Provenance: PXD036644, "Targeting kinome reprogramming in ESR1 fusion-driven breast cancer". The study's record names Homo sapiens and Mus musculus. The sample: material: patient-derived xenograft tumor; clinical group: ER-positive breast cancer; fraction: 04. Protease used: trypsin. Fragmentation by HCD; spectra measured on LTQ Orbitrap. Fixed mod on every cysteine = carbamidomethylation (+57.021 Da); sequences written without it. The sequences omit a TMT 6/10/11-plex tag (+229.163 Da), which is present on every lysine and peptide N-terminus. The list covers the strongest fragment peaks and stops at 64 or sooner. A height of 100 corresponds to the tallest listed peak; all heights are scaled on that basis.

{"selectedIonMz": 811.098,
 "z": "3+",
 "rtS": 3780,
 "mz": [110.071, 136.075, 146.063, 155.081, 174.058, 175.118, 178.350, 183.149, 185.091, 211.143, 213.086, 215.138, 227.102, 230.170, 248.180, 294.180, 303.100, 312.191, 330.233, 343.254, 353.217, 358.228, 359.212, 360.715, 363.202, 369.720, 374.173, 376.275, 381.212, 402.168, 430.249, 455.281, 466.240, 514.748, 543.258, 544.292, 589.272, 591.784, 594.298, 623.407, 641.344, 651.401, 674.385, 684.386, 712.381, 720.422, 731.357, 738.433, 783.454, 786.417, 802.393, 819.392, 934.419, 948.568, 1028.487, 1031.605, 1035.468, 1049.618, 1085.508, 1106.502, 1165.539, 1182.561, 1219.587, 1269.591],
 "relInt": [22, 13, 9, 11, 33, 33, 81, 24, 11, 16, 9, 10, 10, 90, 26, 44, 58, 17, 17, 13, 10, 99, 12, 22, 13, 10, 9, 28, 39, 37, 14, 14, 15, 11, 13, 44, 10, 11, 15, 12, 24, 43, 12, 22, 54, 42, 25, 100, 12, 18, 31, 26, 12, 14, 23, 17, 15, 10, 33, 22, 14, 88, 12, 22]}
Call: QPPVSPLTLSPGPEAHQGFSR
How sure: firm, 99%
Elemental formula: C106[13C]4H172N29[15N]O32 | Monoisotopic mass: 2430.2858 Da | Backbone bonds with an ion: 15 of 20 | Order not fixed by the main ion series: P3-V4, P6-L7, P13-E14, G18-S20
Peak identities: y1 at 175.118; y4 at 466.240; y5 at 594.298; y6 at 731.357; y7 at 802.393; y9 at 1028.487; y9 2+ at 514.748; y10 at 1085.508; y10 2+ at 543.258; y11 at 1182.561; y11 2+ at 591.784; y12 at 1269.591; b1 at 358.228; b2 at 455.281; b4 at 651.401; b5 at 738.433; b7 at 948.568; b8 at 1049.618; y11-NH3 at 1165.539; b5-H2O at 720.422; b8-H2O at 1031.605; a1 at 330.233; a4 at 623.407; int(PG) at 155.081; int(PL-CO) at 183.149; int(SP) at 185.091; int(PL) at 211.143; int(LT) at 215.138; int(PE) at 227.102; int(PPV) at 294.180; int(PLT) at 312.191; int(PPVS) at 381.212; int(PGPEAH) at 589.272; Imm-H at 110.071; whole tag at 230.170